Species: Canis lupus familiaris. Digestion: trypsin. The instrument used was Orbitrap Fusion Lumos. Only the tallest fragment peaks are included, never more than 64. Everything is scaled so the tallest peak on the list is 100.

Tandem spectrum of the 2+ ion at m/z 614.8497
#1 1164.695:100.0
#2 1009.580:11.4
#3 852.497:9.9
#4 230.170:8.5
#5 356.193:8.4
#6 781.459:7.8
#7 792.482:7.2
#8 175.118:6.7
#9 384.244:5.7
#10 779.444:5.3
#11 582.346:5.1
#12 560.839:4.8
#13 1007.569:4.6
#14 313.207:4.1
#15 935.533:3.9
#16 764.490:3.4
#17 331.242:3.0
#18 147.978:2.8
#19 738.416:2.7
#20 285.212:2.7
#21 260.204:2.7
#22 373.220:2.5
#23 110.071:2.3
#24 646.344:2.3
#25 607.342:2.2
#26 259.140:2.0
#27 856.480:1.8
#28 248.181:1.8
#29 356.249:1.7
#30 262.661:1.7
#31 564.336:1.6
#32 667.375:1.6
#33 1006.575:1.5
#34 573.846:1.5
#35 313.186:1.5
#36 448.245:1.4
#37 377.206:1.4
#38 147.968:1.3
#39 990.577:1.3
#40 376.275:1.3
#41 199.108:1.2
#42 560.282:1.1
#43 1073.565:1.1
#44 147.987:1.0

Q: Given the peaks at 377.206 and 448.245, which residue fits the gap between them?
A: The peaks are 71.039 apart, matching alanine (A) with residue mass 71.037.

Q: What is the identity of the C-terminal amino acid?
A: R = arginine.

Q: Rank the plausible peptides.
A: (+229.16)-M(+15.99)APTPIPTR
Estimated confidence: high, 99%

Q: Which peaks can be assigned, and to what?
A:
175.118  y1
373.220  y3
781.459  y7
852.497  y8
377.206  b1
448.245  b2
646.344  b4
856.480  b6
259.140  y2-17
356.193  y3-17
667.375  y6-17
384.244  b2-64
582.346  b4-64
792.482  b6-64
990.577  b8-64
607.342  internal PTPIPT
230.170  intact tag

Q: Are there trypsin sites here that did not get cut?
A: There are none.

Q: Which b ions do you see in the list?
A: b1, b2, b4 and b6.

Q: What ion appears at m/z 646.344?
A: m/z 646.344, ion b4, the first 4 residues (MAPT), charge 1+.

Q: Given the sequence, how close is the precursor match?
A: 0.0 ppm, based on a calculated m/z of 614.8497.